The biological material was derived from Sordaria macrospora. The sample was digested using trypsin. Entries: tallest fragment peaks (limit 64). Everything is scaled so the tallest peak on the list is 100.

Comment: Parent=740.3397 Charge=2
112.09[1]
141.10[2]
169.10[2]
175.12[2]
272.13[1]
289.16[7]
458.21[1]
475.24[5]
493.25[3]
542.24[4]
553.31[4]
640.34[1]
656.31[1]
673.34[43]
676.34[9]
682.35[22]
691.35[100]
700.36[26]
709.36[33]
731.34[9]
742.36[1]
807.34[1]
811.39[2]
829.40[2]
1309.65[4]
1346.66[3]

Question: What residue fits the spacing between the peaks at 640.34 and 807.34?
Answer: A residue mass of 167.00, that of serine (S) with phosphorylation, matches the observed gap of 167.00.

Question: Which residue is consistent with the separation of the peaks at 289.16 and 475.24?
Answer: Here the gap is 186.08, a match for tryptophan (W) with its residue mass of 186.08.

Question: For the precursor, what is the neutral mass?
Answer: Neutral mass: 1478.665 Da; formula: (m/z − 1.00728) × 2.

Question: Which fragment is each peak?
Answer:
ion	m/z
y(1)	175.12
y(3)	289.16
y(4)	475.24
y(6)	673.34
y(9)++	542.24
y(11)++	656.31
b(2)	169.10
b(5)	553.31
b(6)	640.34
b(7)	807.34
y(3)-NH3	272.13
y(4)-NH3	458.21
y(7)-H3PO4	742.36
y(8)-H3PO4	829.40
y(9)-H3PO4++	493.25
b(7)-H3PO4	709.36
a(2)	141.10
precursor-H3PO4++	691.35
precursor-H2O++	731.34
imm(R-NH3)	112.09

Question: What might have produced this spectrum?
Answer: {"APIDRSS(ph)PTWGGR": 0.99}

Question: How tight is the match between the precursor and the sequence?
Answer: Expected m/z 740.3406; deviation -1.3 ppm.